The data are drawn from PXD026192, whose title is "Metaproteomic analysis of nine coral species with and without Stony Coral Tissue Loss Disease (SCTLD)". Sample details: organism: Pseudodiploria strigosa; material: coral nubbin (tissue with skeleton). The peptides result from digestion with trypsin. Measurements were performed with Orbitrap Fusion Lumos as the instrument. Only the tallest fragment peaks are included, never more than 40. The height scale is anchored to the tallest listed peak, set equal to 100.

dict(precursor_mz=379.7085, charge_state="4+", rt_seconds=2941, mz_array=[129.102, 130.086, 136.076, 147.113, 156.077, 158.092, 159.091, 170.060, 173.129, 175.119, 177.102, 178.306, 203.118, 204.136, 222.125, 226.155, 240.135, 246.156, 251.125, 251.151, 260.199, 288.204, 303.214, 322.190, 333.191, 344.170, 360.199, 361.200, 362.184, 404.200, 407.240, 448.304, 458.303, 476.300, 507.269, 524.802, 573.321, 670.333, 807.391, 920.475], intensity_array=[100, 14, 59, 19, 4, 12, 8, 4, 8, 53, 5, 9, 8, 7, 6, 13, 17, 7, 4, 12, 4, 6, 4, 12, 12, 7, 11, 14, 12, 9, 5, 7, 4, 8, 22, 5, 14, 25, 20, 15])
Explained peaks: y1 +R (175.119) | y2 +A (246.156) | y3 +N (360.199) | y4 +F (507.269) | y5 +Y (670.333) | y6 +H (807.391) | y6^2 (404.200) | y7 +L (920.475) | y9^2 +PK (573.321) | y1-NH3 (158.092) | internal KP (226.155) | internal LH (251.151) | internal PKLH (476.300) | imm. Y (136.076)
Possible peptides:
1) [Acetyl]-AEKPKLHYFNAR - 99%
PTMs: acetylation on the N-terminus; Monoisotopic mass: 1514.7994 Da; Intensity explained: 48%; Bond coverage: 8 of 11; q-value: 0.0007